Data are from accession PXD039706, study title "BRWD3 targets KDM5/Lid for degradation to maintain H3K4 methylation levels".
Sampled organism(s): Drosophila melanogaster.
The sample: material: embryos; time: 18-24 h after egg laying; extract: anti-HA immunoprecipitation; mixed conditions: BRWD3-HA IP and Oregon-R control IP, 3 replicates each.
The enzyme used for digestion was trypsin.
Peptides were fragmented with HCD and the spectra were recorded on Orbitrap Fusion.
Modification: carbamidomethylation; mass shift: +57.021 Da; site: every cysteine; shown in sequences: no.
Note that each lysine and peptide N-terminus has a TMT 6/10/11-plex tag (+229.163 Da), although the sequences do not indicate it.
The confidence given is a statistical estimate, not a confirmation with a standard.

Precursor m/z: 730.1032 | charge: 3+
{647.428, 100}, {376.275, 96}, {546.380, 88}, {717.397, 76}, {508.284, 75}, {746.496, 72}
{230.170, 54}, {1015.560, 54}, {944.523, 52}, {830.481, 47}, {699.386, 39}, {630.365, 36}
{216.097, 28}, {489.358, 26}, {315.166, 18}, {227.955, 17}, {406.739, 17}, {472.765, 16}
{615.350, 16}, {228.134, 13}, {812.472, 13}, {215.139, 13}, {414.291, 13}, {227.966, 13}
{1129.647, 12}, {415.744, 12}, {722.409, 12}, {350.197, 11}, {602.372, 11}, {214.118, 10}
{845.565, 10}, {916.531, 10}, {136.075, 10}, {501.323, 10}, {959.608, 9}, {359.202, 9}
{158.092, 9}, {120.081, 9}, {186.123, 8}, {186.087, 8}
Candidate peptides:
1) ALSESLNALTNVVTGIK: high
Modifications: only the fixed ones
Elemental formula: C91[13C]8H172N22[15N]2O30
Calculated mass: 2187.2880 Da
Intensity explained: 80%
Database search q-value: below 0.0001
Matched peaks:
{647.428, 100} (y4), {376.275, 96} (y1), {546.380, 88} (y3), {717.397, 76} (b5), {508.284, 75} (unassigned), {746.496, 72} (y5)
{230.170, 54} (whole tag), {1015.560, 54} (b8), {944.523, 52} (b7), {830.481, 47} (b6), {699.386, 39} (b5-H2O), {630.365, 36} (b4)
{216.097, 28} (internal-TN), {489.358, 26} (y2), {315.166, 18} (internal-SLN), {227.955, 17} (unassigned), {406.739, 17} (unassigned), {472.765, 16} (unassigned)
{615.350, 16} (unassigned), {228.134, 13} (internal-LN), {812.472, 13} (b6-H2O), {215.139, 13} (internal-LT), {414.291, 13} (b2), {227.966, 13} (unassigned)
{1129.647, 12} (unassigned), {415.744, 12} (unassigned), {722.409, 12} (unassigned), {350.197, 11} (unassigned), {602.372, 11} (a4), {214.118, 10} (internal-NV)
{845.565, 10} (y6), {916.531, 10} (a7), {136.075, 10} (unassigned), {501.323, 10} (b3), {959.608, 9} (y7), {359.202, 9} (unassigned)
{158.092, 9} (internal-NA-CO), {120.081, 9} (unassigned), {186.123, 8} (internal-NV-CO), {186.087, 8} (internal-NA)